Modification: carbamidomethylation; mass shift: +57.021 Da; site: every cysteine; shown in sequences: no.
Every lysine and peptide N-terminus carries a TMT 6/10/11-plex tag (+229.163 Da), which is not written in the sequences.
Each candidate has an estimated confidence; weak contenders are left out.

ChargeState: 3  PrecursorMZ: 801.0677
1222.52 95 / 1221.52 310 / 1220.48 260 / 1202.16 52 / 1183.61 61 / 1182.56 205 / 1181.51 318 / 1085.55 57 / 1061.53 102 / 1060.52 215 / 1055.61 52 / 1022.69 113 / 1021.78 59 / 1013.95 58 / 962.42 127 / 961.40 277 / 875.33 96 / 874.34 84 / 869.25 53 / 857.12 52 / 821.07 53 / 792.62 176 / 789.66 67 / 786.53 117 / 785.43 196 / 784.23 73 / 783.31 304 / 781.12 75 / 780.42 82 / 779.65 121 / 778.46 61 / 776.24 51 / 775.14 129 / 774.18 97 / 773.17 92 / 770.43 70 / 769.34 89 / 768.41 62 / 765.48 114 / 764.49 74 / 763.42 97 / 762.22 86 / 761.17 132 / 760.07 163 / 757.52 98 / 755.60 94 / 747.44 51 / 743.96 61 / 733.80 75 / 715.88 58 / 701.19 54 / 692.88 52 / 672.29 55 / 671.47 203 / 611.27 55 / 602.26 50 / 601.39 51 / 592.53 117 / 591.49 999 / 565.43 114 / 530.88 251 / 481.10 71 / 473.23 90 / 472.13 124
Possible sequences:
1) VLCETEVCPPLLCQNPSR | 99%
Molecular formula: C98[13C]4H170N27[15N]O32S3
Monoisotopic mass: 2400.1803 Da
Intensity explained: 41%
Bond coverage: 6 of 17
Taxon: Mus musculus
Order not shown by the fragments: V1-T5, P9-L11, C13-R18
Labelled peaks:
  530.88 b7++
  591.49 y10++
  671.47 y11++
  785.43 y13++
  821.07 b12++
  874.34 y7
  961.40 b6
  962.42 b6 13C
  1060.52 b7
  1061.53 b7 13C
  1181.51 y10
  1182.56 y10 13C
  1220.48 b8

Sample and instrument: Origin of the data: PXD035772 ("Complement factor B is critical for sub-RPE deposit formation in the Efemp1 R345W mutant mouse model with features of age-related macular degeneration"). Organism(s): Mus musculus. The peptides result from digestion with trypsin. Acquired on Orbitrap Fusion Lumos with CID. Fragment tolerance: 0.5 m/z.